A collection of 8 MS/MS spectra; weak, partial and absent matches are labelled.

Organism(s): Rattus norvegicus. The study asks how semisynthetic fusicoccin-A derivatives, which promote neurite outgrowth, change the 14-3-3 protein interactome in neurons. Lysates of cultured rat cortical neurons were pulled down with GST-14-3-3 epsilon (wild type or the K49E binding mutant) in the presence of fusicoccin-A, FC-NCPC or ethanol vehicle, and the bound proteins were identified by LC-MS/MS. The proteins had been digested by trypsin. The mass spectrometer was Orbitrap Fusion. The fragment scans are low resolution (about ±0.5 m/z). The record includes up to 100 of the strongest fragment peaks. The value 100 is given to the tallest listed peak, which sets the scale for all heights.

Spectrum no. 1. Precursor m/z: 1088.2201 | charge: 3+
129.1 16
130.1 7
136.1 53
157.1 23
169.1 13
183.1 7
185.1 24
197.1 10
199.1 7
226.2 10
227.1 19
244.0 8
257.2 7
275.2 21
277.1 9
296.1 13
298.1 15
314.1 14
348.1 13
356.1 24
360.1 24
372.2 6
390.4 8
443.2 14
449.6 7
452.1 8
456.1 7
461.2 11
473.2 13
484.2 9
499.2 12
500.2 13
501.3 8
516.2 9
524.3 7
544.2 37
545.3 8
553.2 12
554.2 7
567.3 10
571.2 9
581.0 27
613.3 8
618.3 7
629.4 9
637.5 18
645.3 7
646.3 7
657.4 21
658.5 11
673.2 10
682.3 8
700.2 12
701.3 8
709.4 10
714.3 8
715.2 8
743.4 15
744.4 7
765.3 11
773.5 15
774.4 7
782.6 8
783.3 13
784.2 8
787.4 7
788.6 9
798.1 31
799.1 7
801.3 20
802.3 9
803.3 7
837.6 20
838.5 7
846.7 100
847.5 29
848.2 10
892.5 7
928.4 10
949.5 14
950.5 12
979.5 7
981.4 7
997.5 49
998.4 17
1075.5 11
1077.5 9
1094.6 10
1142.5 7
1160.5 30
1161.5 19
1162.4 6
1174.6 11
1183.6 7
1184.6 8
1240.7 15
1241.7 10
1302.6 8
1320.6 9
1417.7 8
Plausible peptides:
* SPEEGAETPVYLALLPPGAEGPHGQFVQDKK as its M+1 isotope | probable
Matched peaks: {"129.1": "y1-H2O", "136.1": "imm Y", "157.1": "a2", "185.1": "b2", "257.2": "y2-H2O", "275.2": "y2", "296.1": "b3-H2O", "314.1": "b3", "372.2": "y3-H2O", "390.4": "y3", "443.2": "b4", "449.6": "b9++", "500.2": "b5", "544.2": "y9++", "553.2": "b6-H2O", "571.2": "b6", "682.3": "b7-H2O", "700.2": "b7", "783.3": "b8-H2O", "784.2": "b8-H2O isotope", "798.1": "y15++", "801.3": "b8", "802.3": "b8 isotope", "846.7": "y16++", "892.5": "y7", "949.5": "y8", "979.5": "b10-H2O", "997.5": "b10", "998.4": "b10 isotope", "1142.5": "b11-H2O", "1160.5": "b11", "1161.5": "b11 isotope", "1183.6": "y10", "1240.7": "y11 or b25-H2O++"}

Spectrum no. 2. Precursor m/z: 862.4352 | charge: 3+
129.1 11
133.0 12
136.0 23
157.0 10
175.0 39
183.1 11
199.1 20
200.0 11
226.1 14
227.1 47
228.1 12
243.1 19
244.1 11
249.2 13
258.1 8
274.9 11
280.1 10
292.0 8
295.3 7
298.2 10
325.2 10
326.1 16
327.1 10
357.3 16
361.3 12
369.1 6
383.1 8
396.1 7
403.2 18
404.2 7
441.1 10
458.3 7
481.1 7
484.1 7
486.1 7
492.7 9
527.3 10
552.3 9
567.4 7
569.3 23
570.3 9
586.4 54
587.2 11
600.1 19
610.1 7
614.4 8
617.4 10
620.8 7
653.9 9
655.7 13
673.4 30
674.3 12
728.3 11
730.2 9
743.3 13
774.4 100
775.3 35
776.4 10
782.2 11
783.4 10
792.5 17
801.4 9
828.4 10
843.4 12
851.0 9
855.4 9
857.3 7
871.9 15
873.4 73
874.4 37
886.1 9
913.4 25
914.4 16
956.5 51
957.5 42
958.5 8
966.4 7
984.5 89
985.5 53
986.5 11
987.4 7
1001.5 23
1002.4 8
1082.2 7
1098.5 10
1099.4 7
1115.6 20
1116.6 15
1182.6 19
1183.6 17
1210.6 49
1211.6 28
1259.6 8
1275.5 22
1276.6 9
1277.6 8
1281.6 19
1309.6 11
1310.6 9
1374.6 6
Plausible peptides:
* LSRPGMTLGAPEVC[Carbamidomethyl]NQVTSPQSVR as its M+1 isotope | uncertain
* LSRPGMTLGAPEVC[Carbamidomethyl]NQ[Deamidated]VTSPQSVR | outside chance
* LSRPGMTLGAPEVC[Carbamidomethyl]N[Deamidated]QVTSPQSVR | outside chance
Matched peaks (first sequence): {"175.0": "y1", "183.1": "b2-H2O", "357.3": "b3", "361.3": "y3", "492.7": "b10++", "569.3": "y5-NH3", "570.3": "y5-NH3 isotope", "586.4": "y5", "587.2": "y5 isotope", "673.4": "y6", "674.3": "y6 isotope", "743.3": "b7", "774.4": "y7", "775.3": "y7 isotope", "792.5": "b15++", "855.4": "y8-H2O", "873.4": "y8", "874.4": "y8 isotope", "913.4": "b9", "914.4": "b9 isotope", "956.5": "b18++", "966.4": "b10-H2O", "984.5": "b10", "985.5": "b10 isotope", "1001.5": "y9", "1002.4": "y9 isotope", "1098.5": "y10-NH3", "1099.4": "y10-NH3 isotope", "1115.6": "y10", "1116.6": "y10 isotope", "1210.6": "b12", "1211.6": "b12 isotope", "1275.5": "y11", "1276.6": "y11 isotope", "1309.6": "b13", "1310.6": "b13 isotope", "1374.6": "y12"}

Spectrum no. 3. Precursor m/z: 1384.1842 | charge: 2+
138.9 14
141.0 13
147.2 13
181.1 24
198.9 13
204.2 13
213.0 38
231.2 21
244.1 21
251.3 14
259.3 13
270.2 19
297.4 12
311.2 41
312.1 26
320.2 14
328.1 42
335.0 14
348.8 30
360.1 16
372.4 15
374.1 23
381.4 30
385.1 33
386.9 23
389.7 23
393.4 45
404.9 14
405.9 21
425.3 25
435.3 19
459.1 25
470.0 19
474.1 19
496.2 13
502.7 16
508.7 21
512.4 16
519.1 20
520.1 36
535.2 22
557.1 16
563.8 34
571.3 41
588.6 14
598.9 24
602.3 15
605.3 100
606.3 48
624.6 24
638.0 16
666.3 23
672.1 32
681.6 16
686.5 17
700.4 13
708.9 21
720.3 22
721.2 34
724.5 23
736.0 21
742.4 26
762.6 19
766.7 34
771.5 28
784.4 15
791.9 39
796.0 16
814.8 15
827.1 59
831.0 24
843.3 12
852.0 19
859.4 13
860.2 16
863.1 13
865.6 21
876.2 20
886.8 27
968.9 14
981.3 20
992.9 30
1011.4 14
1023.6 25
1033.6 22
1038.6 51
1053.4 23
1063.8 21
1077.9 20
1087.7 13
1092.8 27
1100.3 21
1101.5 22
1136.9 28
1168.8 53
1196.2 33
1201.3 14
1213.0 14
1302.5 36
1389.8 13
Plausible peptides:
* VLGAEEMELYELSQAAGAAIDPDVFK as its M+1 isotope | uncertain
Matched peaks: {"147.2": "y1", "213.0": "b2", "270.2": "b3", "393.4": "y3", "470.0": "b5", "605.3": "y5", "606.3": "y5 isotope", "720.3": "y6", "859.4": "b8", "1302.5": "y13"}

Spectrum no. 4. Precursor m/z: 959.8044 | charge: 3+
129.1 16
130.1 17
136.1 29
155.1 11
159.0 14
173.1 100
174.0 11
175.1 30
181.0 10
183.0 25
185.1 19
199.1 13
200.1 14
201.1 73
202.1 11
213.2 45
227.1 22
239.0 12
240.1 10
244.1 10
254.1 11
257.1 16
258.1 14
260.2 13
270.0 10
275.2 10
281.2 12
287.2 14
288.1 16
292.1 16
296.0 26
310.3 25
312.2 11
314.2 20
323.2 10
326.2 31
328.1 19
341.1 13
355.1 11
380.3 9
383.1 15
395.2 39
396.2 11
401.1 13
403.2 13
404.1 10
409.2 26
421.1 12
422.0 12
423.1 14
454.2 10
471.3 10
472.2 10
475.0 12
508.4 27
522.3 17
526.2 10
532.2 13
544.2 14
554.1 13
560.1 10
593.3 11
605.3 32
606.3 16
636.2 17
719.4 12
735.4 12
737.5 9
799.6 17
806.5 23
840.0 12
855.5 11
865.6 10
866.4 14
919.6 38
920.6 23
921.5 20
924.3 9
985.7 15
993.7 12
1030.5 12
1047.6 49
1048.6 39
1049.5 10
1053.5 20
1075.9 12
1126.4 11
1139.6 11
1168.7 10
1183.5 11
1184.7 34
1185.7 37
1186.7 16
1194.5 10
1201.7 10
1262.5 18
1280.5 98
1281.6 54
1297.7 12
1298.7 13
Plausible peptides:
* SLLSAQQYQEMEGNLHQ[Deamidated]LSNPLGYR | probable
Matched peaks: {"136.1": "imm Y", "173.1": "a2", "175.1": "y1", "201.1": "b2", "314.2": "b3", "395.2": "y3", "396.2": "y3 isotope", "401.1": "b4", "454.2": "b5-H2O", "508.4": "y4", "605.3": "y5", "606.3": "y5 isotope", "719.4": "y6", "735.4": "y13++", "806.5": "y7", "865.6": "y15++", "919.6": "y8", "920.6": "y8 isotope", "1139.6": "y19++", "1185.7": "y10 or b21++", "1298.7": "y11"}

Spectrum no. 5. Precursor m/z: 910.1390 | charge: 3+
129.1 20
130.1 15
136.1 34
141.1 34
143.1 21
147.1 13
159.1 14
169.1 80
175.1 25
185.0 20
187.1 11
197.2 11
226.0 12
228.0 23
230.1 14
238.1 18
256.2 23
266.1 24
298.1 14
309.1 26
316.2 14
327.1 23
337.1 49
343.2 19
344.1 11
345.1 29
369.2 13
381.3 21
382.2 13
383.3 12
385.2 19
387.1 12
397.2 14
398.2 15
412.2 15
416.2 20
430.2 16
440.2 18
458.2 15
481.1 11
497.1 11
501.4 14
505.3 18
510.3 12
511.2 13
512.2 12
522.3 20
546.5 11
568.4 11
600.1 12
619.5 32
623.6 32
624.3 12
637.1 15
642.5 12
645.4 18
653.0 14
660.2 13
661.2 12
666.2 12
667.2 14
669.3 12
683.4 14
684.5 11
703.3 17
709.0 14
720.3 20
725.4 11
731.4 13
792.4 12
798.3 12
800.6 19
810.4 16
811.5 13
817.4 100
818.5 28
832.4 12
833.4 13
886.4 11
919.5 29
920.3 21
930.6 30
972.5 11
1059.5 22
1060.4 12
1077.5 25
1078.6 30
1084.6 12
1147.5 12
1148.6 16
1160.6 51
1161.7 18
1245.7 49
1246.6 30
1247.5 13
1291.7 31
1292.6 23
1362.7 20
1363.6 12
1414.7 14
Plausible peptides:
* QDVSPSPVPAPAPAPAPASASTSVEQLR as its M+1 isotope | probable
Matched peaks: {"175.1": "y1", "226.0": "b2-H2O", "343.2": "b3", "412.2": "b4-H2O", "416.2": "y3", "430.2": "b4", "623.6": "y12++", "731.4": "y6", "792.4": "b8-H2O", "810.4": "b8", "832.4": "y7", "919.5": "y8", "920.3": "y8 isotope", "972.5": "y9-H2O", "1059.5": "y10-H2O", "1060.4": "y10-H2O isotope", "1077.5": "y10", "1148.6": "y11", "1245.7": "y12", "1246.6": "y12 isotope"}

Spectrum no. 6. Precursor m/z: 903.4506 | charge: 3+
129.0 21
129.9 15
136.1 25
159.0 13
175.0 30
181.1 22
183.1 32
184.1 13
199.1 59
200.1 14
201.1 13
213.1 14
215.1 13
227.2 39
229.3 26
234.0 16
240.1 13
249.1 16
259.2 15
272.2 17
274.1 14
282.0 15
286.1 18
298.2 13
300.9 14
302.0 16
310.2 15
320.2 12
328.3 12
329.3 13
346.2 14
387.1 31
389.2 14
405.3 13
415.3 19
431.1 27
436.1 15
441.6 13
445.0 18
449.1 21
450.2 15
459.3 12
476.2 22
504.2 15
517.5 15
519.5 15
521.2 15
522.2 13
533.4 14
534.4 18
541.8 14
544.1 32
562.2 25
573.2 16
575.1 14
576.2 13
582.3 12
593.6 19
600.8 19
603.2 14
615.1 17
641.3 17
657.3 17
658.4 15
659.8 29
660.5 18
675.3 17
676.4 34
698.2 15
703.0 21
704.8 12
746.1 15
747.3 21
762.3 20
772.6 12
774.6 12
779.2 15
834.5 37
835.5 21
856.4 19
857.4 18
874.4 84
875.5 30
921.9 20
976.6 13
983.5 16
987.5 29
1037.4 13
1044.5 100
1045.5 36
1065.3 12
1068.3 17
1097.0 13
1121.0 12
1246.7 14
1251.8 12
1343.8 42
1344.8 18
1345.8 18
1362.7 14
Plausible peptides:
* EFGDLLVDNM[Oxidation]DVPTTPLSAYQIPR as its M+1 isotope | probable
Matched peaks: {"136.1": "imm Y", "175.0": "y1", "249.1": "a2", "272.2": "y2", "431.1": "b4-H2O", "449.1": "b4", "544.1": "b5-H2O", "562.2": "b5", "657.3": "b6-H2O", "675.3": "b6", "676.4": "y5", "747.3": "y6", "834.5": "y7", "835.5": "y7 isotope", "1044.5": "y9", "1045.5": "y9 isotope", "1246.7": "y11", "1343.8": "y12", "1344.8": "y12 isotope"}

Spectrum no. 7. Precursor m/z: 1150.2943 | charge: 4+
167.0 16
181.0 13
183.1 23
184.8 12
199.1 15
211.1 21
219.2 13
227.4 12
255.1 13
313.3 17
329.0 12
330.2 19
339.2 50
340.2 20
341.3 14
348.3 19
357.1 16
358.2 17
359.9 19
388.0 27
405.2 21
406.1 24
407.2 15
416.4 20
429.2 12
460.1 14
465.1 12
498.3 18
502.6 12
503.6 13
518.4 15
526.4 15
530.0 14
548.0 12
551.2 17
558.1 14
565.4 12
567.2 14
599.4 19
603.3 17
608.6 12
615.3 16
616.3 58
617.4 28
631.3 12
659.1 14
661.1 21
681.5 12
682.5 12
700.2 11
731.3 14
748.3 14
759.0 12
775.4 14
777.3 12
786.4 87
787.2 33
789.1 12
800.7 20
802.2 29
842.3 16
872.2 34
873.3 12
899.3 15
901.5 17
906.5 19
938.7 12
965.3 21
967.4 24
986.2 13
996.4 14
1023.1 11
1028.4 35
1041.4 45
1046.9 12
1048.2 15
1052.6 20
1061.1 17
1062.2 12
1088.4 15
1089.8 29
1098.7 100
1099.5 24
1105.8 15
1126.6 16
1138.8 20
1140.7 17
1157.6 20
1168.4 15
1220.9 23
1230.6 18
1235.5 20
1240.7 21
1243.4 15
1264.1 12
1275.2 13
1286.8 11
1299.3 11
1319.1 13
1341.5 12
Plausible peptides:
* SMESLQMPMSLPSAFPSTAPIPTPPTAPSEEETEELPWSGSPR as its M+1 isotope | probable
Matched peaks: {"219.2": "b2", "416.4": "y4", "786.4": "y7", "787.2": "y7 isotope", "899.3": "y8", "1028.4": "y9", "1098.7": "y20++", "1157.6": "y10", "1235.5": "b11"}

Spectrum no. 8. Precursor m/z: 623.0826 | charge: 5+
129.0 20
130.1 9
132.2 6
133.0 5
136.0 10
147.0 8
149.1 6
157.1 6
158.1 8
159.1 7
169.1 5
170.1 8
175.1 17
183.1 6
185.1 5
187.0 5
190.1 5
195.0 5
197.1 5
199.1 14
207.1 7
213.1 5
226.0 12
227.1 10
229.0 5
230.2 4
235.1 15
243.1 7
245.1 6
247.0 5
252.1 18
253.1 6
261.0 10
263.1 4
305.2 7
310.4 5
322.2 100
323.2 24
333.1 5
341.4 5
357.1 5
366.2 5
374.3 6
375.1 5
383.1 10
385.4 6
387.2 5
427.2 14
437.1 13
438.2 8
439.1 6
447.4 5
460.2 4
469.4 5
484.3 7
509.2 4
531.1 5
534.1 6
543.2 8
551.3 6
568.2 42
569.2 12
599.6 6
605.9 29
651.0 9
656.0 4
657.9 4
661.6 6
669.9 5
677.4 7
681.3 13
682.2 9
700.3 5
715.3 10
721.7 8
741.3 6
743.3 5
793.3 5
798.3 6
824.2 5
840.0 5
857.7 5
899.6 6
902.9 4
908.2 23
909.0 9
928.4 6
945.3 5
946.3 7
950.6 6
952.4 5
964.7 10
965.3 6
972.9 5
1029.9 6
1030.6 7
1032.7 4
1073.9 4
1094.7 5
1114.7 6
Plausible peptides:
* HNMC[Carbamidomethyl]GDTEEEKIRVDIMENQIMDFR as its M+1 isotope | probable
Matched peaks: {"157.1": "y1-H2O", "158.1": "y1-NH3", "175.1": "y1", "235.1": "b2-NH3", "252.1": "b2", "305.2": "y2-NH3", "322.2": "y2", "383.1": "b3", "437.1": "y3", "543.2": "b4", "568.2": "y4", "569.2": "y4 isotope", "605.9": "b15+++", "681.3": "y5", "715.3": "b6", "908.2": "b15++", "945.3": "b8", "964.7": "b16++", "1029.9": "b17++"}